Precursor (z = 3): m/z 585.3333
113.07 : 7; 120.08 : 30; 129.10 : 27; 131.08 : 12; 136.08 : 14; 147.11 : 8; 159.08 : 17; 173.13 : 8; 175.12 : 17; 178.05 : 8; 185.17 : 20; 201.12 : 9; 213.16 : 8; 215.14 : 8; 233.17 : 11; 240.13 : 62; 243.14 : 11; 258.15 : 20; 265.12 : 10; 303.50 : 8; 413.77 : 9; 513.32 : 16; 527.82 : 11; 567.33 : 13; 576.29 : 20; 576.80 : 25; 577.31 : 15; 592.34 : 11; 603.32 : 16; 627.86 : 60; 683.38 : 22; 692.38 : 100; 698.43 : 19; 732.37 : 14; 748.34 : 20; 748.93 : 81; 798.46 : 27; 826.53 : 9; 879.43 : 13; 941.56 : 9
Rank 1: GTVIEAELDKGKGPIAR
Estimated confidence: 99%
Modified residues: none; Formula: C76H132N22O25; Monoisotopic mass: 1752.9734 Da; Cleavages seen: 11 of 16; Protein: Translation initiation factor IF-2 (infB, A0ABT6THF9); Protein positions: 713-729; Observed mass: 1752.978 Da; Order taken from the database: G1-T2, G11-K12, G13-A16
Fragment assignments: 175.12 is y1; 513.32 is y5; 698.43 is y7; 826.53 is y8; 413.77 is y8^2; 941.56 is y9; 527.82 is y10^2; 592.34 is y11^2; 627.86 is y12^2; 692.38 is y13^2; 748.93 is y14^2; 798.46 is y15^2; 159.08 is b2; 258.15 is b3; 683.38 is y13-H2O^2; 240.13 is b3-H2O; 131.08 is a2; 173.13 is internal TV-CO; 185.17 is internal VI-CO; 201.12 is internal TV; 213.16 is internal VI; 215.14 is internal IE-CO; 243.14 is internal IE

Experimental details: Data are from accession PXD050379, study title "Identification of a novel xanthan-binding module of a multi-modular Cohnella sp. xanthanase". The biological source of the sample is Cohnella sp. The sample: strain: 56 VKM B-36720; genome: JAZDQE000000000; material: culture supernatant (secretome); extract: in-gel tryptic digest. Peptides were produced with trypsin as the protease. Instrument: Q Exactive HF, HCD.